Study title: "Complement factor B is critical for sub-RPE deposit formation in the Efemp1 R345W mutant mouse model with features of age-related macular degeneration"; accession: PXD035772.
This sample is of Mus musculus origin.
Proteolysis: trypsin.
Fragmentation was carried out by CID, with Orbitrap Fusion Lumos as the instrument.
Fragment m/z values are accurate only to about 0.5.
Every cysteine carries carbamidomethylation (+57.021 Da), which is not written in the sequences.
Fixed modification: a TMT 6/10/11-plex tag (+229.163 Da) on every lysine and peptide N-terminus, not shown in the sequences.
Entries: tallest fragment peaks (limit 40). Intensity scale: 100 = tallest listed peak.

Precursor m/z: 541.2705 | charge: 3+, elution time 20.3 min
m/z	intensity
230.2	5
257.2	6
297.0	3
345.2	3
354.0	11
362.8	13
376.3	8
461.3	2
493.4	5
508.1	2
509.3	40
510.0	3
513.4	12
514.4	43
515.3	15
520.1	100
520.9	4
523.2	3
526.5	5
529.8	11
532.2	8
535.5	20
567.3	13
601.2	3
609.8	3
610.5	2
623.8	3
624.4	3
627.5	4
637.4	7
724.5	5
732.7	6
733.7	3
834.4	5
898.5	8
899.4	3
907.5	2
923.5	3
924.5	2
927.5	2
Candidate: DYEM[+15.9949]NPNHK
Probability: 99%
Mass error: -4.6 ppm; Intensity explained: 25%; Backbone bonds with an ion: 6 of 8; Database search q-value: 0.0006; Source protein: SAFB-like transcription modulator (Sltm, Q8CH25); Species: Mus musculus
Explained peaks:
230.2	5	unknown
257.2	6	y2^2
297.0	3	unknown
345.2	3	b1
354.0	11	unknown
362.8	13	y4^2
376.3	8	y1
461.3	2	unknown
493.4	5	y6^2
508.1	2	unknown
509.3	40	unknown
510.0	3	unknown
513.4	12	y2
514.4	43	unknown
515.3	15	unknown
520.1	100	unknown
520.9	4	unknown
523.2	3	unknown
526.5	5	unknown
529.8	11	unknown
532.2	8	unknown
535.5	20	parent-H2O^3
567.3	13	unknown
601.2	3	unknown
609.8	3	unknown
610.5	2	y3-NH3
623.8	3	b8^2
624.4	3	unknown
627.5	4	y3
637.4	7	b3
724.5	5	y4
732.7	6	unknown
733.7	3	unknown
834.4	5	unknown
898.5	8	b5
899.4	3	b5+i
907.5	2	unknown
923.5	3	unknown
924.5	2	unknown
927.5	2	unknown